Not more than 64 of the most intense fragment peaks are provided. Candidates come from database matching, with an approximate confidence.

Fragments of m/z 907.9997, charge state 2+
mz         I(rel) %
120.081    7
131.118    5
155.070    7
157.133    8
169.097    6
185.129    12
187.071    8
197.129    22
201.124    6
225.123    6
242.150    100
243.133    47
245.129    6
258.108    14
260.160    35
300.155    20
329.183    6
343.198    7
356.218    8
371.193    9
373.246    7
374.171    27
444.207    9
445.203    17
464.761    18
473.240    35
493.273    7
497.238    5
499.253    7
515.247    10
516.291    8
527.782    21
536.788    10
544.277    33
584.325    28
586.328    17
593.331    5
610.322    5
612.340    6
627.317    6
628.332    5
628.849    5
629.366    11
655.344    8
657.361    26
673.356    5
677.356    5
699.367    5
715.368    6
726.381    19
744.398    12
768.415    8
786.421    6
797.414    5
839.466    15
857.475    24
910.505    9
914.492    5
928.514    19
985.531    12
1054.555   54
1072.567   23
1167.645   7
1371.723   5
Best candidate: APFEVISLAGSIADALQI [99%]
Modified residues: none | Molecular formula: C83H135N19O26 | Calculated monoisotopic mass: 1813.9826 Da | Error: +1.3 ppm | Matched intensity: 72% | Protein match: ribose-phosphate diphosphokinase (LOC101252123, A0A3Q7IBY7) | Location: 305-322 | Measured neutral mass: 1813.985 Da | Order taken from the database: A1-P2, F3-E4, I12-D14, Q17-I18
Matched peaks: [(242.150, "y2-H2O+"), (1054.555, "b11-H2O+"), (243.133, "y2-NH3+"), (260.160, "y2+"), (473.240, "internal-PFEV"), (544.277, "b5+"), (374.171, "internal-PFE"), (657.361, "b6+"), (857.475, "b8+"), (1072.567, "b11+"), (300.155, "internal-IAD"), (928.514, "b9+"), (726.381, "b7-H2O+"), (445.203, "b4+"), (839.466, "b8-H2O+"), (258.108, "internal-ADA"), (985.531, "b10+"), (185.129, "internal-LA"), (744.398, "b7+"), (629.366, "a6+"), (371.193, "internal-IADA"), (910.505, "b9-H2O+"), (187.071, "internal-AD"), (157.133, "internal-LA-CO"), (356.218, "y3-NH3+"), (120.081, "imm. F"), (1167.645, "b12-H2O+"), (373.246, "y3+"), (329.183, "internal-SLAG"), (612.340, "y6-H2O+"), (169.097, "b2+"), (245.129, "internal-PF"), (201.124, "internal-IS"), (1371.723, "b14+"), (673.356, "internal-PFEVIS")]

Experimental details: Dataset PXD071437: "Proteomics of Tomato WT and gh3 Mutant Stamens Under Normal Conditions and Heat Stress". Sample species: Solanum lycopersicum. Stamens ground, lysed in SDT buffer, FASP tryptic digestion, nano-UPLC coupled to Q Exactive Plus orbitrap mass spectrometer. Enzymatic digestion was performed using trypsin.